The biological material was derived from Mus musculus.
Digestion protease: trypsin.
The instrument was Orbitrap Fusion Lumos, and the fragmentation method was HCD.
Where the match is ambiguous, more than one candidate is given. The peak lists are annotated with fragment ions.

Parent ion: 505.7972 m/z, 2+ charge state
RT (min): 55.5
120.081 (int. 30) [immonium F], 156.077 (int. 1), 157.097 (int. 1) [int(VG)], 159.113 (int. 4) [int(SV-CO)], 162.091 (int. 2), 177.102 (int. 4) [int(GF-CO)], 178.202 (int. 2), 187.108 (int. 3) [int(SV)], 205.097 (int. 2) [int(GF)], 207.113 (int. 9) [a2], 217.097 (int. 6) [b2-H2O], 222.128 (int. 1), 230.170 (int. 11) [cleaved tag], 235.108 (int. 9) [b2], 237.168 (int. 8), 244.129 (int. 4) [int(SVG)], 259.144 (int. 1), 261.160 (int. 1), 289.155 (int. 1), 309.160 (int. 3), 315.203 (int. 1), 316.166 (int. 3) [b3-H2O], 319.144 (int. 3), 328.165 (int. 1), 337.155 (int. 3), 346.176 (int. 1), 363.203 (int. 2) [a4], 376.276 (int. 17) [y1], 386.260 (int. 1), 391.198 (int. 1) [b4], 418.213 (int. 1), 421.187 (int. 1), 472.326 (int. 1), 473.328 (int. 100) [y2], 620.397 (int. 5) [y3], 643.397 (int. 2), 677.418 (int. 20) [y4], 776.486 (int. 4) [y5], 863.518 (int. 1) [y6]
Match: FSVGFPK(tmt), probability 99%
Modified residues: a TMT 6/10/11-plex tag on K7; Calculated mass: 1009.5800 Da; Precursor error: -0.1 ppm; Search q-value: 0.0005; From protein: Aldehyde oxidase 3 (Aox3, G3X982); Residues: 1010-1016; Species: Mus musculus; Residues whose order the peaks leave open: none